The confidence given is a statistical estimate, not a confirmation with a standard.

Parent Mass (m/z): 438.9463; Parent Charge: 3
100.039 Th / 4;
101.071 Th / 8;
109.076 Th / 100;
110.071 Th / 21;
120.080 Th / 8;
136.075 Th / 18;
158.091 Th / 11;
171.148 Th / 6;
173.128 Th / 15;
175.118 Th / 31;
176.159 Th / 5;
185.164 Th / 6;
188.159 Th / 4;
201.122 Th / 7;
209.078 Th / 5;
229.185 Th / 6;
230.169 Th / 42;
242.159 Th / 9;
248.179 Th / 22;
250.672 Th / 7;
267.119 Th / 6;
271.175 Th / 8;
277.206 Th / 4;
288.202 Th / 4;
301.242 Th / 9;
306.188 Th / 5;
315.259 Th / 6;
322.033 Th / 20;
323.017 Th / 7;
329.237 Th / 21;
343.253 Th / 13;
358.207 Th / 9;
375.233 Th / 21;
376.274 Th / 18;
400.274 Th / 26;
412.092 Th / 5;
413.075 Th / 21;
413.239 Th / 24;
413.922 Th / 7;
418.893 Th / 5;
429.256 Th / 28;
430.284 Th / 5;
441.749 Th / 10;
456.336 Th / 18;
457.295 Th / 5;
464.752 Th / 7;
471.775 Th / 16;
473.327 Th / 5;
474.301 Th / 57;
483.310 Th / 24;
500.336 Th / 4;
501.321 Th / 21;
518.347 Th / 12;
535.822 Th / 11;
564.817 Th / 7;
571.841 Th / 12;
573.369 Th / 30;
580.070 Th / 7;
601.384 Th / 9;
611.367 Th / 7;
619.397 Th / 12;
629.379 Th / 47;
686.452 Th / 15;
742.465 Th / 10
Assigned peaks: 175.12 [y1+] | 288.20 [y2+] | 375.23 [y3+] | 474.30 [y4+] | 573.37 [y5+] | 686.45 [y6+] | 329.24 [b1+] | 400.27 [b2+] | 501.32 [b3+] | 629.38 [b4+] | 742.47 [b5+] | 158.09 [y1-NH3+] | 271.18 [y2-NH3+] | 358.21 [y3-NH3+] | 483.31 [b3-H2O+] | 611.37 [b4-H2O+] | 301.24 [a1+] | 473.33 [a3+] | 601.38 [a4+] | 101.07 [immonium Q] | 230.17 [whole tag]
Putative peptide: [TMT6plex]-VATQLVVSIR (firm, 99%)
Mass error: -4.8 ppm
Explained intensity: 43%
Cleavages seen: 9 of 9
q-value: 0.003
Source protein: DNA polymerase eta (Polh, Q9JJN0)
Protein's organism: Mus musculus
Neutral mass: 1313.817 Da
Residues the ladder does not order: none

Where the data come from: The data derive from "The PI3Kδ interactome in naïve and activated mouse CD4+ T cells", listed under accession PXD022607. The sample material stems from Mus musculus. Experimental condition: material: CD4+ T cell blasts; extract: streptavidin affinity purification; mixed: p110δ-AviTag vs control pull-down, unstimulated vs TCR-stimulated. The enzyme used for digestion was trypsin. Fragment spectra were generated by HCD and measured on Q Exactive Plus.